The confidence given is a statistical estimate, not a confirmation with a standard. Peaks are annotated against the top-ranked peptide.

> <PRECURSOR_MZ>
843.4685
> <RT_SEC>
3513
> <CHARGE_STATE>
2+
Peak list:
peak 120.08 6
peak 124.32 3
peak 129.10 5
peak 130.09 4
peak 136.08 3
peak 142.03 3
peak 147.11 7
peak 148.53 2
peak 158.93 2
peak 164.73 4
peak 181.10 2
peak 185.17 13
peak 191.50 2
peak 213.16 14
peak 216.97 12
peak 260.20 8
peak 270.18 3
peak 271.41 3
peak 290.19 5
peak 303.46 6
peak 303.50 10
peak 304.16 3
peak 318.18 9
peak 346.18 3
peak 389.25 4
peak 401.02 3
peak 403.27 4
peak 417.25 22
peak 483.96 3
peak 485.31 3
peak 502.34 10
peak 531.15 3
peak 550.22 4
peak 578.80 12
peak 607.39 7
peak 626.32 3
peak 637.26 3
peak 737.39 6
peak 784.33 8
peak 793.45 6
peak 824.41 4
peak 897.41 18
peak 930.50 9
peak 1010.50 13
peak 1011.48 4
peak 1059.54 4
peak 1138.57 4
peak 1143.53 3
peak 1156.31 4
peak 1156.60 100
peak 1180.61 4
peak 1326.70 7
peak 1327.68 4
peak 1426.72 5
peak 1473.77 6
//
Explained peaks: 147.11 y1; 260.20 y2; 607.39 y5; 793.45 y7; 930.50 y8; 1059.54 y9; 1156.60 y10; 578.80 y10(2+); 1326.70 y12; 1473.77 y13; 737.39 y13(2+); 213.16 b2; 417.25 b4; 1426.72 b13; 129.10 y1-H2O; 130.09 y1-NH3; 502.34 y4-H2O; 1138.57 y10-H2O; 185.17 a2; 389.25 a4; 318.18 internal LFG; 550.22 internal PEHAD; 637.26 internal PEHADS; 120.08 imm F
Assignment: VLFGIPEHADSFILK, 0.99
Molecular formula: C81H124N18O21
Species: Drosophila melanogaster
Neutral mass: 1684.922 Da

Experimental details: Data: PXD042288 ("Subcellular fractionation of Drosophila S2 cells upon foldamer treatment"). Organism of origin: Drosophila melanogaster. Sample conditions: material: cultured cells; medium: Schneider's Drosophila medium; time: 48 h. The proteins underwent trypsin digestion. Instrument = Q Exactive HF; fragmentation = HCD.